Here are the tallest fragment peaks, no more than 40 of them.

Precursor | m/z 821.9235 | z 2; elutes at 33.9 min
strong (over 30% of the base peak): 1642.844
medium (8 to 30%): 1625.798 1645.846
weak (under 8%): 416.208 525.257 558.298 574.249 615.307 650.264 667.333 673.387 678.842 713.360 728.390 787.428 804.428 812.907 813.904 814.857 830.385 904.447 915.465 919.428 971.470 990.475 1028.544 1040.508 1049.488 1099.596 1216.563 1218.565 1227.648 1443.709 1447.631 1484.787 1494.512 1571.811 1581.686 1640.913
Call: ASKEQALQDLQQQR (99%)
Chemical formula: C67H115N23O25
Cleavages seen: 8 of 13
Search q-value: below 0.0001
Organism: Homo sapiens
Order not fixed by the main ion series: Q8-D9, L10-R14
Peaks accounted for: 1642.84 precursor, 915.47 y7, 1028.54 y8, 1484.79 y12, 1099.60 y9, 615.31 b6, 1227.65 y10, 728.39 b7, 1571.81 y13, 971.47 b9, 678.84 y11²⁺, 416.21 b4

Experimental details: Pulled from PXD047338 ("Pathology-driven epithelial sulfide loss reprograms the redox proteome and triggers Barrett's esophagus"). The biological material was derived from Homo sapiens. Recorded for this sample: material: esophageal biopsy. Digestion: trypsin. The spectra were recorded on timsTOF Pro 2.